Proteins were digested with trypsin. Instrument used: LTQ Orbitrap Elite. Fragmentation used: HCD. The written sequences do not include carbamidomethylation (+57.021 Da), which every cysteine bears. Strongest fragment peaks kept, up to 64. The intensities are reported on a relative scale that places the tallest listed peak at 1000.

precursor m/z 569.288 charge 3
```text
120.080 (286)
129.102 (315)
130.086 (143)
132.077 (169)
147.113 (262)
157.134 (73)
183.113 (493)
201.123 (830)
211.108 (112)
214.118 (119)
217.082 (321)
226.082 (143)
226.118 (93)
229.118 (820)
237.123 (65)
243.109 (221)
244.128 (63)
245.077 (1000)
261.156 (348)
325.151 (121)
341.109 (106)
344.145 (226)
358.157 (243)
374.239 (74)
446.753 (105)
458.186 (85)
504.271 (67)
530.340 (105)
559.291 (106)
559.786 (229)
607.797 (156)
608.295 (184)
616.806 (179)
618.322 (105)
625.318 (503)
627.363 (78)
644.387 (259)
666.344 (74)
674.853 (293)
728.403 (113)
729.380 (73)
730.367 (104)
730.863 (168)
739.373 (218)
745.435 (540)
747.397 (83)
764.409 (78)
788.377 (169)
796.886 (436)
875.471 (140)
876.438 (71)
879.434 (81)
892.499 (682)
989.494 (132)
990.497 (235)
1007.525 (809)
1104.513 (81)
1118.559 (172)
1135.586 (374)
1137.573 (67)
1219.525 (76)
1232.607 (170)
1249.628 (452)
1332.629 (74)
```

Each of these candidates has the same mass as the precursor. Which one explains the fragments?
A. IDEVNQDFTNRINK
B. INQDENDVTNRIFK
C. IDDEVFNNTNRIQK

It is A, IDEVNQDFTNRINK. Counting the matched b and y ions gives 19 for A, 3 for B and 5 for C.

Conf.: confident
Matched peaks:
* 245.077 = DE internal
* 201.123 = a2
* 229.118 = b2
* 1007.525 = y8
* 892.499 = y7
* 745.435 = y6
* 625.318 = y10^2+
* 1249.628 = y10
* 796.886 = y13^2+
* 1135.586 = y9
* 261.156 = y2
* 217.082 = DE-CO internal
* 129.102 = y1-H2O
* 674.853 = y11^2+
* 120.080 = immonium F
* 147.113 = y1
* 644.387 = y5
* 358.157 = b3
* 990.497 = y8-NH3
* 559.786 = y9-NH3^2+
* 344.145 = DEV internal
* 243.109 = NQ internal
* 739.373 = y12^2+
* 616.806 = y10-NH3^2+
* 1118.559 = y9-NH3
* 1232.607 = y10-NH3
* 788.377 = y13-NH3^2+
* 730.863 = y12-NH3^2+
* 130.086 = y1-NH3
* 875.471 = y7-NH3
* 214.118 = VN internal
* 728.403 = y6-NH3
* 211.108 = b2-H2O
* 559.291 = y9-H2O^2+
* 530.340 = y4
* 446.753 = y7^2+
* 730.367 = y12-H2O^2+
* 458.186 = DEVN internal
* 627.363 = y5-NH3
* 1332.629 = b11
* 666.344 = y11-NH3^2+
* 374.239 = y3
* 504.271 = y8^2+
* 244.128 = y2-NH3